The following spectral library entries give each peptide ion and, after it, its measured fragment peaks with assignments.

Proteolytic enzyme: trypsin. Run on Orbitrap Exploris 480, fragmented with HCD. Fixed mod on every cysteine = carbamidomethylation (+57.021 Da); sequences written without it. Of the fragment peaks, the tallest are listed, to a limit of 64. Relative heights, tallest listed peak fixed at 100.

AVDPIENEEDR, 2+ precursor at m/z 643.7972
129.103; 1.72
143.119; 79.20 <a2>
157.135; 11.91
171.114; 42.04 <b2>
175.120; 21.37 <y1>
183.150; 31.98 <internal-PI-CO>
185.093; 9.72 <internal-DP-CO>
185.129; 4.58
211.145; 15.71 <internal-PI>
213.088; 11.41 <internal-DP>
214.156; 2.36
215.103; 5.65 <internal-VD>
215.140; 1.84 <internal-IE-CO>
242.152; 2.61
243.136; 2.00 <internal-IE>
286.141; 17.82 <b3>
290.147; 9.05 <y2>
298.178; 2.14
308.162; 1.81
326.172; 4.73 <internal-DPI>
340.153; 3.21
340.188; 5.04 <internal-PIE>
383.195; 3.47 <b4>
411.163; 9.41
419.155; 1.63
419.192; 5.34 <y3>
455.217; 3.85 <internal-DPIE>
460.243; 4.14
492.229; 3.10 <y8-H2O^2>
501.233; 47.22 <y8^2>
530.223; 1.66 <y4-H2O>
548.234; 7.16 <y4>
549.747; 3.01 <y9-H2O^2>
550.240; 2.26
558.746; 6.60 <y9^2>
591.285; 2.17
621.303; 1.70
662.279; 37.99 <y5>
708.370; 2.75
743.872; 2.58
772.401; 2.51
773.310; 10.69 <y6-H2O>
774.304; 7.00
776.368; 2.18
791.322; 79.44 <y6>
807.922; 5.88
808.409; 4.95
827.350; 1.71
860.410; 3.11
863.934; 2.46
868.392; 1.77
872.440; 8.96
891.396; 1.70
904.406; 36.28 <y7>
914.386; 1.98
983.451; 2.26 <y8-H2O>
984.438; 2.75 <y8-NH3>
988.448; 7.09
1001.459; 100.00 <y8>
1044.535; 2.15
1098.485; 2.10 <y9-H2O>
1099.470; 2.68 <y9-NH3>
1116.488; 40.06 <y9>
1225.532; 2.31
Match probability: 0.99